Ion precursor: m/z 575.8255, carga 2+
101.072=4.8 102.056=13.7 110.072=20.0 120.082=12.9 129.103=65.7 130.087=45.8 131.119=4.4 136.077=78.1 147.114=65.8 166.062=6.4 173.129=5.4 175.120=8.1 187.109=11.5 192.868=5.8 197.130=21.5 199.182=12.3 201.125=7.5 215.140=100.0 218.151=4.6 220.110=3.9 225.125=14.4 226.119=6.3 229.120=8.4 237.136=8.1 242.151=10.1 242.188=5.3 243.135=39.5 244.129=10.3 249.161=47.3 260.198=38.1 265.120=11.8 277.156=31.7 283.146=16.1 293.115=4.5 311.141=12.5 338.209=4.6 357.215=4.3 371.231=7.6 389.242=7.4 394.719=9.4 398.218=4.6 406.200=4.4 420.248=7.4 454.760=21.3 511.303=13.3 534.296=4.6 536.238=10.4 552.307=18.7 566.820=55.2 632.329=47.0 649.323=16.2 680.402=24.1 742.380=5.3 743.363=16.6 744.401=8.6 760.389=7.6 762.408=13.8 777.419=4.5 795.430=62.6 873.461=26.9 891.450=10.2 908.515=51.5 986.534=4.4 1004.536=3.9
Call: ELIDKYQ(+0.98)LK [99%]
Elemental formula: C53H87N11O17 | Calculated mass: 1149.6281 Da | Explained intensity: 68% | Cleavages seen: 8 of 8 | Protein: Desmocollin-2 (DSC2, Q02487) | Location: 314-322
Assignments: 147.114 = y1, 260.198 = y2, 389.242 = y3, 552.307 = y4, 680.402 = y5, 795.430 = y6, 398.218 = y6^2+, 908.515 = y7, 454.760 = y7^2+, 511.303 = y8^2+, 243.135 = b2, 762.408 = b6, 891.450 = b7, 1004.536 = b8, 129.103 = y1-18, 130.087 = y1-17, 242.188 = y2-18, 371.231 = y3-18, 534.296 = y4-18, 777.419 = y6-18, 225.125 = b2-18, 338.209 = b3-18, 744.401 = b6-18, 986.534 = b8-18, 102.056 = a1, 215.140 = a2, 566.820 = precursor-18^2+, 201.125 = int ID-28, 229.120 = int ID, 244.129 = int DK, 265.120 = int YQ(+0.98)-28, 293.115 = int YQ(+0.98), 357.215 = int IDK, 406.200 = int YQ(+0.98)L, 536.238 = int DKYQ(+0.98), 136.077 = imm Y

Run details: Source species: Homo sapiens. Conditions of this sample: material: saliva; clinical group: healthy. Digest: trypsin. The peptide ions were fragmented by HCD.